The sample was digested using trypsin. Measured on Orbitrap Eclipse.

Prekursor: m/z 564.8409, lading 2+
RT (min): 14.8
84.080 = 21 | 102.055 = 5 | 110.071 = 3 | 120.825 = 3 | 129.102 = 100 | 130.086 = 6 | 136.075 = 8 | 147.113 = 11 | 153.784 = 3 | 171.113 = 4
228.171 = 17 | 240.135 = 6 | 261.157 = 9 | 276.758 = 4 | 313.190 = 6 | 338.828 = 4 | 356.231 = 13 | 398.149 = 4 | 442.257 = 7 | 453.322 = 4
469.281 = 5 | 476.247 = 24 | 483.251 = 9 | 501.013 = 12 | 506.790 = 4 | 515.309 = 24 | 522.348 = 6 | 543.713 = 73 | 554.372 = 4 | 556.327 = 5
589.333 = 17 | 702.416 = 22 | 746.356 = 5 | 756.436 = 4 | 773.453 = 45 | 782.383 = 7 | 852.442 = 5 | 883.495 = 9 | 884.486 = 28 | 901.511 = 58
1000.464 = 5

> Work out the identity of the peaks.
y1 147.113 | y2 261.157 | y4 476.247 | y5 589.333 | y6 702.416 | y7 773.453 | y8 901.511 | y9++ 515.309 | b2 228.171 | b3 356.231 | y1-H2O 129.102 | y1-NH3 130.086 | y8-H2O 883.495 | y8-NH3 884.486 | y8-H2O++ 442.257 | y9-NH3++ 506.790 | precursor-NH3++ 556.327 | QAL internal 313.190 | Imm-K-NH3 84.080

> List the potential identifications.
VKQALLSQNK
Confidence: 0.99

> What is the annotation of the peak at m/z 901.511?
The peak at m/z 901.511 is y8: the last 8 residues (QALLSQNK), charge 1+.

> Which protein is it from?
Succinate--CoA ligase [ADP-forming] subunit alpha, mitochondrial (SCSA, A0A125YS60), residues 144 to 153.